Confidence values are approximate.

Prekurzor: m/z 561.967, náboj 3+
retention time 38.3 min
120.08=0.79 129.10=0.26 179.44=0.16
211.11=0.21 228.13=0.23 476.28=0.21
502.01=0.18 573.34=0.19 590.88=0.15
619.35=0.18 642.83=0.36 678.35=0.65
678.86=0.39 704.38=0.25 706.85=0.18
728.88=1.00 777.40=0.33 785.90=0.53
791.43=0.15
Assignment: LNTATMELALQTLSR with a sodium ion in place of a proton (+21.982 Da); the site is not settled
Reliability: low
Fragment matches:
mz,ion
728.88,y13++
678.35,y12++
785.90,y14++
642.83,y11++
228.13,b2
476.28,y4
211.11,b2-NH3

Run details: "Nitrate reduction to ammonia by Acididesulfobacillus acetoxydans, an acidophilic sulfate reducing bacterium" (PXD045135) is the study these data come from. Species: Acididesulfobacillus acetoxydans. Recorded for this sample: strain: DSM 29876; material: cells; medium: anoxic basal medium with glycerol and yeast extract; time: mid-exponential phase; treatment: nitrate as electron acceptor (20 mM nitrate). The protease here was trypsin. For these measurements the instrument was Orbitrap Exploris 480 and fragmentation was done by HCD.